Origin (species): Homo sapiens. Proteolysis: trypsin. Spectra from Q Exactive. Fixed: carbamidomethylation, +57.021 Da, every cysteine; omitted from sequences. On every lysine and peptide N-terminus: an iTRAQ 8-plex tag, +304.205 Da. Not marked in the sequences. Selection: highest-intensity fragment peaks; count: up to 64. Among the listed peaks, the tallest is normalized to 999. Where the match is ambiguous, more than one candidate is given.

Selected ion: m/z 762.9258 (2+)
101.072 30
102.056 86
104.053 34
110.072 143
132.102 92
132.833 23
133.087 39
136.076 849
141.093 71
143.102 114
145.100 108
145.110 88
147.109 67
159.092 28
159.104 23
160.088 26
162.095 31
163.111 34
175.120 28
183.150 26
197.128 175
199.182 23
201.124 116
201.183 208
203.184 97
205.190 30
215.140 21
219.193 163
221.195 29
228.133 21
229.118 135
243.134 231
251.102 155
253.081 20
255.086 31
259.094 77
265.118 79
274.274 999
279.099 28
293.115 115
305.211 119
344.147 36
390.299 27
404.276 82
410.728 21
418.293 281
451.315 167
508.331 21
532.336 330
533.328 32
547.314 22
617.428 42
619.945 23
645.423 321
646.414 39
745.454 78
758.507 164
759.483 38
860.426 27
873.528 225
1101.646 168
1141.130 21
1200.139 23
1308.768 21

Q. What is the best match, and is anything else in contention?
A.
  LNLLDLDYEL (confidence 0.99)

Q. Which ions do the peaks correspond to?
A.
m/z 132.102: y1
m/z 418.293: b1
m/z 532.336: b2
m/z 645.423: b3
m/z 758.507: b4
m/z 873.528: b5
m/z 1101.646: b7
m/z 243.134: y2-H2O
m/z 390.299: a1
m/z 617.428: a3
m/z 344.147: DLD internal
m/z 102.056: imm(E)
m/z 136.076: imm(Y)
m/z 305.211: tag ion

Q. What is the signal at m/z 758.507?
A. m/z 758.507 = b4; the first 4 residues (LNLL), charge 1+.

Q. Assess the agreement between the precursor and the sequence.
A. The calculated m/z is 762.9268, so the error is -1.3 ppm.